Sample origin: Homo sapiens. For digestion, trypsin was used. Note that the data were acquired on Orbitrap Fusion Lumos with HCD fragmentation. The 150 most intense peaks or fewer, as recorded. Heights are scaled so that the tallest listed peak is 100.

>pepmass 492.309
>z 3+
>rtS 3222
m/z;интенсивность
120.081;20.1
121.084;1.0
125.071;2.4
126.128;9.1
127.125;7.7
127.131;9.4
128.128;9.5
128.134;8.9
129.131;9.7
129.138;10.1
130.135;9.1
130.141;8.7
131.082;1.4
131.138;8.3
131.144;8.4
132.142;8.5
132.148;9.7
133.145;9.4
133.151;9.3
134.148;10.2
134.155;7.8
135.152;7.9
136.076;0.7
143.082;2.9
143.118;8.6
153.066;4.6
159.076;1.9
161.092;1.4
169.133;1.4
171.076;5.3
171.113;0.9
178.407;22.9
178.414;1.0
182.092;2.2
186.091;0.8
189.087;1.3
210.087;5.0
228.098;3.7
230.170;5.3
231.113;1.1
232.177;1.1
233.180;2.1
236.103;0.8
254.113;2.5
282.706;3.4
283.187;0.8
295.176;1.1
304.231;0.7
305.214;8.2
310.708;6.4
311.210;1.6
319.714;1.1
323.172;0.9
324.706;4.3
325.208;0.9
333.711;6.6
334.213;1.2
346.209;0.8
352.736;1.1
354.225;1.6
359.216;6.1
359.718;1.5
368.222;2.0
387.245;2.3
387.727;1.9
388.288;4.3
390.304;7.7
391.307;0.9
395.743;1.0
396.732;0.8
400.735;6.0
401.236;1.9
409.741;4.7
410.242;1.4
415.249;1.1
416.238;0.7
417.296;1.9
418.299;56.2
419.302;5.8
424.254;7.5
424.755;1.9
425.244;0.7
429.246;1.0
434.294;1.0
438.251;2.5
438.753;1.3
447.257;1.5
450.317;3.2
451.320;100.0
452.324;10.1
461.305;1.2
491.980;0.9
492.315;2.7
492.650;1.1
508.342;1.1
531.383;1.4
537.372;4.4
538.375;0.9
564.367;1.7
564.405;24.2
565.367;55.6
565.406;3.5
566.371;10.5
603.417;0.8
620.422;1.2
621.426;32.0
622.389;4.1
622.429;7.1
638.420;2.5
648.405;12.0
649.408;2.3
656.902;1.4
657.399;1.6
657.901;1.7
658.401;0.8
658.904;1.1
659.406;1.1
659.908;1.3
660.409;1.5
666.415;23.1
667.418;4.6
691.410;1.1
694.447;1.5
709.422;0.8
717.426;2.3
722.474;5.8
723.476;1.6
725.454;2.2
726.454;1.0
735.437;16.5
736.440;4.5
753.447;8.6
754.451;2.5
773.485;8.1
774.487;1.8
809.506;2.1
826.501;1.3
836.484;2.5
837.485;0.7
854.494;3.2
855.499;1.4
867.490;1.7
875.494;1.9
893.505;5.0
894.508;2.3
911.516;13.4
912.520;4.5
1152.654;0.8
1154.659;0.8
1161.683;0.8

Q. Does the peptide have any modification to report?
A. Yes, the peptide is modified: a TMTpro tag on the N-terminus and a TMTpro tag on K8.

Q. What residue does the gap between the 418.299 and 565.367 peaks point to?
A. The spacing of 147.068 matches phenylalanine (F), whose residue mass is 147.068.

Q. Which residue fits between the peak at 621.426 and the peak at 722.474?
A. The two peaks differ by 101.048; this matches threonine (T), residue mass 101.048.

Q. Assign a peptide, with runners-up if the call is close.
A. [TMTpro]-LFTSTGLK[TMTpro] [secure, 99%]

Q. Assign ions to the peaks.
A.
* 451.320 = y1
* 564.405 = y2
* 282.706 = y2^2
* 621.426 = y3
* 722.474 = y4
* 809.506 = y5
* 418.299 = b1
* 565.367 = b2
* 666.415 = b3
* 753.447 = b4
* 854.494 = b5
* 911.516 = b6
* 434.294 = y1-NH3
* 603.417 = y3-H2O
* 352.736 = y4-H2O^2
* 648.405 = b3-H2O
* 735.437 = b4-H2O
* 836.484 = b5-H2O
* 893.505 = b6-H2O
* 390.304 = a1
* 537.372 = a2
* 638.420 = a3
* 725.454 = a4
* 826.501 = a5
* 131.082 = internal TG-CO
* 143.118 = internal GL-CO
* 159.076 = internal TG
* 161.092 = internal TS-CO
* 171.076 = internal TS-H2O
* 171.113 = internal GL
* 189.087 = internal TS
* 120.081 = immonium F
* 305.214 = intact tag
* 126.128 = reporter
* 127.125 = reporter
* 127.131 = reporter
* 128.128 = reporter
* 128.134 = reporter
* 129.131 = reporter
* 129.138 = reporter
* 130.135 = reporter
* 130.141 = reporter
* 131.138 = reporter
* 131.144 = reporter
* 132.142 = reporter
* 132.148 = reporter
* 133.145 = reporter
* 133.151 = reporter
* 134.148 = reporter
* 134.155 = reporter
* 135.152 = reporter
* 121.084 = immonium F M+1
* 391.307 = a1 M+1
* 419.302 = b1 M+1
* 452.324 = y1 M+1
* 538.375 = a2 M+1
* 565.406 = y2 M+1
* 566.371 = b2 M+1
* 622.429 = y3 M+1
* 649.408 = b3-H2O M+1
* 667.418 = b3 M+1
* 723.476 = y4 M+1
* 726.454 = a4 M+1
* 736.440 = b4-H2O M+1
* 754.451 = b4 M+1
* 837.485 = b5-H2O M+1
* 855.499 = b5 M+1
* 894.508 = b6-H2O M+1
* 912.520 = b6 M+1

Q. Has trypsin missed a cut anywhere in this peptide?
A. Zero.

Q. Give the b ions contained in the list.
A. b1, b2, b3, b4, b5 and b6.

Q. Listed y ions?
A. y1, y2, y3, y4 and y5.